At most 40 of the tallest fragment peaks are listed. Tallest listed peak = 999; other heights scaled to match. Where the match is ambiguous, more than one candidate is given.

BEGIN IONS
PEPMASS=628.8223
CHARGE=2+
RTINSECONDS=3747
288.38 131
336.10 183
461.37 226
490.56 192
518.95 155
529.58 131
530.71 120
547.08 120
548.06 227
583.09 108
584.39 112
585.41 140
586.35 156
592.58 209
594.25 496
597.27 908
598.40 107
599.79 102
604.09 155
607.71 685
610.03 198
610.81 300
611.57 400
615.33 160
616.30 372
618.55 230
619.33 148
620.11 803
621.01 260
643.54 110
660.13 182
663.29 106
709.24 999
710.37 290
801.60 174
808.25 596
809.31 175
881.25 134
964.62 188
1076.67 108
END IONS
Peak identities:
594.25: y4+
709.24: y5+ +D
808.25: y6+ +V
461.37: y7++ +L
518.95: y8++ +D
336.10: b3+ +YGD
548.06: b5+ +LV
663.29: b6+ +D
620.11: parent-H2O++
710.37: y5+ 13C
809.31: y6+ 13C
Ranking:
- YGDLVDYLHR[Label:13C(6)], 0.99
Precursor mass error: +0.6 ppm
Matched intensity: 40%
Bonds covered: 5 of 9
Source protein: Platelet-derived growth factor receptor beta (Pdgfrb, P05622)
Residues: 685-694
Organism: Mus musculus
Observed mass: 1255.630 Da
Order not shown by the fragments: Y1-G2, Y7-R10

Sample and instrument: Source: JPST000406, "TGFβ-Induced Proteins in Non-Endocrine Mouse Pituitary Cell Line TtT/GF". The origin of the sample is Mus musculus. Conditions of this sample: strain: TtT/GF; material: cultured cells; silac mix: vehicle (light) and SB431542 TGFβ receptor I inhibitor (heavy); fraction: fraction 8. The digesting enzyme was trypsin. Recorded on LTQ Orbitrap. Expect fragment mass errors of up to 0.5 m/z.